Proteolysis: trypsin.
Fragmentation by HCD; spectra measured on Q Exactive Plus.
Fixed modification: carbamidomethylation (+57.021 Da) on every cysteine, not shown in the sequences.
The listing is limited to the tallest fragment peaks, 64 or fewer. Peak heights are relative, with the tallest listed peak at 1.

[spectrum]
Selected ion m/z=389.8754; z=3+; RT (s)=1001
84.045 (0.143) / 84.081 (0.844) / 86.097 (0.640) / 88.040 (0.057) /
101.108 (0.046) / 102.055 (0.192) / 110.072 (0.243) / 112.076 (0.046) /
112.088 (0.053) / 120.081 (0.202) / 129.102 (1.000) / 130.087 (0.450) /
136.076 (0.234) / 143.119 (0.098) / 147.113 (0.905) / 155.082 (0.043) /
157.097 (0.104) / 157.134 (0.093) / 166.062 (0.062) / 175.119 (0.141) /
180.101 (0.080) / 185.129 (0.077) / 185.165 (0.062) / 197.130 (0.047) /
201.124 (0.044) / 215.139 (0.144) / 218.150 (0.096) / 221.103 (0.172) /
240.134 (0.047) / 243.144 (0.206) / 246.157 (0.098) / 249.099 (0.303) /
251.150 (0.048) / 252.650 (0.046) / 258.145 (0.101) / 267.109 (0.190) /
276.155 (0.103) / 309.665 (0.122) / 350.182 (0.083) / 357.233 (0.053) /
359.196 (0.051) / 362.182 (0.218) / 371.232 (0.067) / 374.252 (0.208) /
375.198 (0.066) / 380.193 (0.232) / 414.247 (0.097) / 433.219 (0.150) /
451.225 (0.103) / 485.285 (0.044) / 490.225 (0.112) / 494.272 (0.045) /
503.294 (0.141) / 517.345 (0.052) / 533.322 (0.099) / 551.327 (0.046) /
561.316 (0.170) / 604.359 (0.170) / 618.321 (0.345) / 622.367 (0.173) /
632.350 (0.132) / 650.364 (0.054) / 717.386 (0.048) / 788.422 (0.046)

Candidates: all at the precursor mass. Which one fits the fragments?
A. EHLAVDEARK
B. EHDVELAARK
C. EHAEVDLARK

A, i.e. EHLAVDEARK. Ion types: b and y; matched: 11 for A, 3 for B and 3 for C.

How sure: confident, 99%
Ions assigned: E-H2O immonium = 84.045, K-NH3 immonium = 84.081, L/I immonium = 86.097, D immonium = 88.040, K immonium = 101.108, a1 = 102.055, H immonium = 110.072, R-NH3 immonium = 112.088, y1-H2O = 129.102, y1-NH3 = 130.087, y1 = 147.113, int LA-CO = 157.134, int LA = 185.129, y4-H2O++ = 243.144, b2-H2O = 249.099, int HL = 251.150, b2 = 267.109, y5++ = 309.665, y6++ = 359.196, b3-H2O = 362.182, y3 = 374.252, b3 = 380.193, b4-H2O = 433.219, b4 = 451.225, y4-H2O = 485.285, y4 = 503.294, y5 = 618.321, y6 = 717.386, y7 = 788.422